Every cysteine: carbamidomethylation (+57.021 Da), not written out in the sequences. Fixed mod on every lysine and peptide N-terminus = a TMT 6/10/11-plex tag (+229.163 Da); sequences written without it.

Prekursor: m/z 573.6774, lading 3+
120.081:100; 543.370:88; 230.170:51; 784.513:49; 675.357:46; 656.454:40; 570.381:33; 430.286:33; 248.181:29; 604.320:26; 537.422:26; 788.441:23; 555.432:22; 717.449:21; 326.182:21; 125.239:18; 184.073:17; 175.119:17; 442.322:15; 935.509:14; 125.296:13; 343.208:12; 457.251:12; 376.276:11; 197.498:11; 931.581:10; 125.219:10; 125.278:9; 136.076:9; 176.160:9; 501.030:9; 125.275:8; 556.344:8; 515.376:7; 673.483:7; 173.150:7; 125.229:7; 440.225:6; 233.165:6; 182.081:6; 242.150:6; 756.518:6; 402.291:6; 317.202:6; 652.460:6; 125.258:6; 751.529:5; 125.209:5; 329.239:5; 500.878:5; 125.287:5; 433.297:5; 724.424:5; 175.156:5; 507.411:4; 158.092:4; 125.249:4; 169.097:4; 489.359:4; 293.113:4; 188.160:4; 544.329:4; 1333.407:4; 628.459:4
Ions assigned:
175.119	y1
343.208	y3
457.251	y4
604.320	y5
675.357	y6
788.441	y7
935.509	y8
317.202	b1
430.286	b2
543.370	b3
656.454	b4
784.513	b5
931.581	b6
158.092	y1-NH3
326.182	y3-NH3
440.225	y4-NH3
402.291	a2
515.376	a3
628.459	a4
756.518	a5
169.097	int PA
242.150	int LQ
120.081	F immonium
230.170	cleaved tag
Sequences that fit:
1) SLLLQFLAFNPAR (prob. 0.99)
Monoisotopic mass: 1718.0082 Da | Mass error: +1.3 ppm | Backbone bonds with an ion: 11 of 12 | From protein: cyclin-dependent kinase (CDK6, A0A8C4ZJX7) | Organism: Gadus morhua | Neutral mass: 1718.010 Da | Residues whose order the peaks leave open: P11-A12

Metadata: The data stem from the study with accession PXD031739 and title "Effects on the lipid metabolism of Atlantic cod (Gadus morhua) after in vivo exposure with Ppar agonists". The sample material stems from Gadus morhua. Sample conditions: material: liver. The sample was digested using trypsin. Measured on Q Exactive (HCD).